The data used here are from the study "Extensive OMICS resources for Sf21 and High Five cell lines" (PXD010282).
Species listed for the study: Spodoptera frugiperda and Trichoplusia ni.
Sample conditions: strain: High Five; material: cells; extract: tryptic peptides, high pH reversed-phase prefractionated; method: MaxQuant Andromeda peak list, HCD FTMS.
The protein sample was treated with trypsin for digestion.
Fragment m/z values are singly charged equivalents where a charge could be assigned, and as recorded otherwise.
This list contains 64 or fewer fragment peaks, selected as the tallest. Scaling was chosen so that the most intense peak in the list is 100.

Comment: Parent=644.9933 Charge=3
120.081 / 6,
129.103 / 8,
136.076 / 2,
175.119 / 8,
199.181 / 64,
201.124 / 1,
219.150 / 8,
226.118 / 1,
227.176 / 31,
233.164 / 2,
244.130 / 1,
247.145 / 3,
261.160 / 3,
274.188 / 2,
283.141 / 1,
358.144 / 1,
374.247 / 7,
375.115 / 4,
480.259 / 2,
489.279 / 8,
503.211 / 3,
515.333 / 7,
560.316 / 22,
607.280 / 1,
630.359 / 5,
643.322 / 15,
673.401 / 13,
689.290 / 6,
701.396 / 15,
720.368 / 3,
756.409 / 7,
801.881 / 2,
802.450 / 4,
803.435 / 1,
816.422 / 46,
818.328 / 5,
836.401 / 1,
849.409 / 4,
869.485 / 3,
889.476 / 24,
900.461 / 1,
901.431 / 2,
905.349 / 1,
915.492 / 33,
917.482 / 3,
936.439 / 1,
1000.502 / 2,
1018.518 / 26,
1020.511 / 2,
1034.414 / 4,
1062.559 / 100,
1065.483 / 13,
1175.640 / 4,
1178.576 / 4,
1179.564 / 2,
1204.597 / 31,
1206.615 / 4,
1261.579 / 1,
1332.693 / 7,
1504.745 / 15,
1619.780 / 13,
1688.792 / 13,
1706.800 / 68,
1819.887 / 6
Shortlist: {"LLSN[Deamidated]GDKWESEIASNIR": "98%"}
Mods: deamidation on N4
Calculated mass: 1931.9589 Da
Matched intensity: 52%
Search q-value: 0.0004
Source protein: NADH-ubiquinone oxidoreductase subunit 8-like (LOC113494795, A0A7E5VL98)
Species: Trichoplusia ni
Order taken from the database: G5-D6, S14-I16
Peak identities:
120.081 / 6 [n/a],
129.103 / 8 [n/a],
136.076 / 2 [n/a],
175.119 / 8 [y_1],
199.181 / 64 [a_2],
201.124 / 1 [internal LS],
219.150 / 8 [n/a],
226.118 / 1 [n/a],
227.176 / 31 [b_2],
233.164 / 2 [n/a],
244.130 / 1 [internal DK],
247.145 / 3 [n/a],
261.160 / 3 [n/a],
274.188 / 2 [n/a],
283.141 / 1 [n/a],
358.144 / 1 [n/a],
374.247 / 7 [n/a],
375.115 / 4 [internal SN[Deamidated]GD],
480.259 / 2 [n/a],
489.279 / 8 [y_4],
503.211 / 3 [n/a],
515.333 / 7 [n/a],
560.316 / 22 [y_5],
607.280 / 1 [n/a],
630.359 / 5 [n/a],
643.322 / 15 [n/a],
673.401 / 13 [y_6],
689.290 / 6 [n/a],
701.396 / 15 [n/a],
720.368 / 3 [n/a],
756.409 / 7 [n/a],
801.881 / 2 [y_14-NH3^2],
802.450 / 4 [y_7],
803.435 / 1 [n/a],
816.422 / 46 [n/a],
818.328 / 5 [n/a],
836.401 / 1 [n/a],
849.409 / 4 [n/a],
869.485 / 3 [n/a],
889.476 / 24 [y_8],
900.461 / 1 [n/a],
901.431 / 2 [n/a],
905.349 / 1 [n/a],
915.492 / 33 [n/a],
917.482 / 3 [n/a],
936.439 / 1 [n/a],
1000.502 / 2 [y_9-H2O],
1018.518 / 26 [y_9],
1020.511 / 2 [n/a],
1034.414 / 4 [n/a],
1062.559 / 100 [n/a],
1065.483 / 13 [n/a],
1175.640 / 4 [n/a],
1178.576 / 4 [n/a],
1179.564 / 2 [n/a],
1204.597 / 31 [y_10],
1206.615 / 4 [n/a],
1261.579 / 1 [n/a],
1332.693 / 7 [y_11],
1504.745 / 15 [y_13],
1619.780 / 13 [y_14],
1688.792 / 13 [y_15-H2O],
1706.800 / 68 [y_15],
1819.887 / 6 [y_16]